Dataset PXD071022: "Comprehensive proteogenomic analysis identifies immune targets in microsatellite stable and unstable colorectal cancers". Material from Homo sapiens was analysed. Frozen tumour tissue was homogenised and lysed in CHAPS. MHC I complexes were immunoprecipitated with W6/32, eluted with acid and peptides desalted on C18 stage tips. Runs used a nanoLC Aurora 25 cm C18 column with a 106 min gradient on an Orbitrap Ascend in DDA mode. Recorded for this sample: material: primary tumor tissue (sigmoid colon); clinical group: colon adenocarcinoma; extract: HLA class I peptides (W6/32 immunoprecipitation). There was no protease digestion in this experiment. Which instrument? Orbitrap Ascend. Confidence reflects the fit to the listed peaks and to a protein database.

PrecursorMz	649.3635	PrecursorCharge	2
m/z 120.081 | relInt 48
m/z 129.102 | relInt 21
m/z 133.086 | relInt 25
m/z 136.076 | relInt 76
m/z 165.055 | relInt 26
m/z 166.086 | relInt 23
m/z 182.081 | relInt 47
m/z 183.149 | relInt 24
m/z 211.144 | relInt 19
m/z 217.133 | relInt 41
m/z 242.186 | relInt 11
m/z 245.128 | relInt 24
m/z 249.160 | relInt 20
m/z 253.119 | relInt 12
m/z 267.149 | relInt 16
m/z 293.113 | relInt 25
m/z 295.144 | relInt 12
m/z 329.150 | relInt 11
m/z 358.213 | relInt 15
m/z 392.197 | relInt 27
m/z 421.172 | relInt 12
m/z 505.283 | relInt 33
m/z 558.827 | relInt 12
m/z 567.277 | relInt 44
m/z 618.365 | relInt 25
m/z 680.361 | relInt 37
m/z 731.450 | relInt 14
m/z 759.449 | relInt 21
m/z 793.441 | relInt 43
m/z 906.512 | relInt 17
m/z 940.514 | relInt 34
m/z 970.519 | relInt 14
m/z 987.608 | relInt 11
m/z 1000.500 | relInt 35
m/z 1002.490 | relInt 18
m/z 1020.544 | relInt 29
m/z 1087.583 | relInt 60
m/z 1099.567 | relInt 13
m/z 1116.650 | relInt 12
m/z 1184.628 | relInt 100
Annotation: 182.081 -> y1, 567.277 -> y4, 680.361 -> y5, 793.441 -> y6, 940.514 -> y7, 1087.583 -> y8, 1184.628 -> y9, 211.144 -> b2, 358.213 -> b3, 505.283 -> b4, 618.365 -> b5, 731.450 -> b6, 987.608 -> b8, 1116.650 -> b9, 558.827 -> b9²⁺, 293.113 -> y2-H2O, 421.172 -> y3-H2O, 183.149 -> a2, 217.133 -> PF-CO internal, 242.186 -> LK internal, 245.128 -> PF internal, 267.149 -> FF-CO internal, 295.144 -> FF internal, 392.197 -> PFF internal, 120.081 -> imm(F), 136.076 -> imm(Y)
Top hit: LPFFILKQEY
Match confidence: 0.99
Competing matches: -
Mods: none | Theoretical neutral mass: 1296.7118 Da | Precursor mass error: +0.5 ppm | Bonds covered: 8 of 9 | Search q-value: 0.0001 | Protein match: Proteinase-activated receptor 3 (F2RL2, O00254) | Organism: Homo sapiens | Observed mass: 1296.712 Da | Residues the ladder does not order: K7-Q8